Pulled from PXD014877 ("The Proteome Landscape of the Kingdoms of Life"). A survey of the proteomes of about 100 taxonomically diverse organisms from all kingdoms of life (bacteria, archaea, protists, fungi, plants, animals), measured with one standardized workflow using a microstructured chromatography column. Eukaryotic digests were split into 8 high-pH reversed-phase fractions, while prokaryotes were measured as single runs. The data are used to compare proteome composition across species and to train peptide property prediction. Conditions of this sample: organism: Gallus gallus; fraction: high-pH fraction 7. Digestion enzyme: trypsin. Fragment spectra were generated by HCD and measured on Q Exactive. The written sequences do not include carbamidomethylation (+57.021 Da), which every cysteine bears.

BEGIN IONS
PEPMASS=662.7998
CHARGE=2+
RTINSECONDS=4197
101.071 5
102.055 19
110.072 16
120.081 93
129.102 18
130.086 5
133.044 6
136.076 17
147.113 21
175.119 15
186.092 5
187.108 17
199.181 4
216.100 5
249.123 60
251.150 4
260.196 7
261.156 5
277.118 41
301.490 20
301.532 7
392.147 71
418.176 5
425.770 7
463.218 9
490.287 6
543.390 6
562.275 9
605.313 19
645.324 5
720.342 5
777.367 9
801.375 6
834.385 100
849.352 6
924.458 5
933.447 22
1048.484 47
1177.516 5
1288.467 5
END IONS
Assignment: FEDVGGN[+0.9840]DETLK
Est. probability: 99%
PTMs: deamidation on N7
Calculated mass: 1323.5830 Da
Error: +1.5 ppm
Share of listed intensity explained: 75%
Bond coverage: 10 of 11
Protein: Nuclear valosin-containing protein-like (NVL, A0A8V0YYD7)
Fragment ions:
ion	m/z
imm E	102.055
imm F	120.081
y1-H2O+	129.102
y1-NH3+	130.086
y1+	147.113
a2+	249.123
y2+	260.196
b2+	277.118
b3+	392.147
y4+	490.287
y5+	605.313
y6+	720.342
y7+	777.367
y8+	834.385
y9+	933.447
y10+	1048.484
y11+	1177.516